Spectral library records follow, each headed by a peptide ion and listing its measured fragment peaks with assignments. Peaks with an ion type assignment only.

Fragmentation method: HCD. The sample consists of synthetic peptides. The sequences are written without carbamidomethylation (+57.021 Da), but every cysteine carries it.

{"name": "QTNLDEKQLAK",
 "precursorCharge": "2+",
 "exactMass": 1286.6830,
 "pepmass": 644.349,
 "mass_to_charge": [1141.586, 1070.547, 1058.583, 944.540, 831.456, 716.428, 635.837, 635.343, 587.386, 580.318, 529.795, 459.292, 331.233, 327.130, 230.113, 218.150, 147.113, 129.102],
 "relInt": [1, 1, 3, 2, 4, 2, 100, 45, 1, 3, 2, 1, 1, 1, 3, 2, 2, 1],
 "ion": ["b10", "b9", "y9", "y8", "y7", "y6", "p-NH3^2", "p-H2O^2", "y5", "y10^2", "y9^2", "y4", "y3", "b3-NH3", "b2", "y2", "y1", "y1-H2O"]}
Assignment confidence: confident

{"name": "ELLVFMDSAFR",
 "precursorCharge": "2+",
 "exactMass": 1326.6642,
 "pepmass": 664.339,
 "mass_to_charge": [1085.545, 972.460, 873.392, 733.397, 726.324, 602.355, 595.283, 584.344, 574.359, 543.277, 486.733, 480.256, 455.286, 437.276, 437.200, 427.291, 393.224, 356.218, 338.207, 322.187, 247.144, 243.134, 227.175, 225.123, 219.149, 215.139, 213.160, 185.165, 175.119],
 "relInt": [18, 39, 100, 1, 32, 2, 14, 3, 1, 4, 4, 7, 11, 11, 3, 4, 2, 32, 18, 2, 1, 35, 1, 4, 1, 17, 4, 5, 2],
 "ion": ["y9", "y8", "y7", "b6", "y6", "b5", "y5", "b5-H2O", "a5", "y9^2", "y8^2", "y4", "b4", "b4-H2O", "y7^2", "a4", "y3", "b3", "b3-H2O", "y2", "internal VF", "b2", "internal LL", "b2-H2O", "internal VF-CO", "a2", "internal LV", "internal LV-CO", "y1"]}
Assignment confidence: confident

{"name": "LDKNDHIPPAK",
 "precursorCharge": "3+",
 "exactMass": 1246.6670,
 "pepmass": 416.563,
 "mass_to_charge": [891.464, 836.426, 723.341, 705.332, 695.344, 567.798, 559.287, 558.792, 551.287, 525.340, 510.285, 467.242, 446.238, 418.716, 412.255, 410.560, 394.245, 362.175, 331.702, 315.202, 266.150, 263.173, 229.118, 206.631, 201.123, 147.113, 130.086, 129.102, 110.071],
 "relInt": [3, 10, 43, 3, 4, 41, 5, 5, 5, 6, 22, 5, 5, 20, 100, 7, 5, 31, 4, 10, 6, 3, 8, 13, 7, 10, 7, 14, 3],
 "ion": ["y8", "b7", "b6", "b6-H2O", "a6", "y10^2", "y10-NH3^2", "y10-H2O^2", "b10^2", "y5", "y9^2", "b8^2", "y8^2", "b7^2", "y4", "p-H2O^3", "y4-H2O", "b6^2", "y6^2", "y3", "internal PPA", "y5^2", "b2", "y4^2", "a2", "y1", "y1-NH3", "y1-H2O", "immonium H"]}
Assignment confidence: confident

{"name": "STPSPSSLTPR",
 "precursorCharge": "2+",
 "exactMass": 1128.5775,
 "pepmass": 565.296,
 "mass_to_charge": [941.504, 844.455, 757.420, 660.368, 573.334, 556.290, 521.781, 471.256, 462.250, 422.730, 379.214, 373.170, 272.171, 189.087, 185.092, 161.092, 157.097],
 "relInt": [19, 4, 17, 1, 2, 13, 1, 100, 4, 3, 18, 2, 1, 8, 9, 5, 2],
 "ion": ["y9", "y8", "y7", "y6", "y5", "p-H2O^2", "y10^2", "y9^2", "y9-H2O^2", "y8^2", "y7^2", "b4", "y2", "b2", "internal PS", "a2", "internal PS-CO"]}
Assignment confidence: confident